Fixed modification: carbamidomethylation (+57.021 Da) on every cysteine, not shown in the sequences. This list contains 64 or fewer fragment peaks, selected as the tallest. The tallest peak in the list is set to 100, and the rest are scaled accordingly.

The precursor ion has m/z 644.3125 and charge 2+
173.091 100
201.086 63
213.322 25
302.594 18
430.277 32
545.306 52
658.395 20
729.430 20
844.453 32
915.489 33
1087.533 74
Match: AEGDADAIDLAAR
Posterior probability: 0.99
Calculated monoisotopic mass: 1286.6103 Da; Bonds covered: 7 of 12; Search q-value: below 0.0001; Residues whose order the peaks leave open: A1-E2, G3-D4, L10-R13
Ion assignments: 430.28: y4; 545.31: y5; 658.40: y6; 729.43: y7; 844.45: y8; 915.49: y9; 1087.53: y11; 201.09: b2; 173.09: a2

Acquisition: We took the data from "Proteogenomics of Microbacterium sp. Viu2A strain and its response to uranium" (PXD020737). The specimen is from Microbacterium sp. Experimental condition: strain: Viu2A. Proteolytic enzyme: trypsin. Analysis was carried out on Q Exactive HF.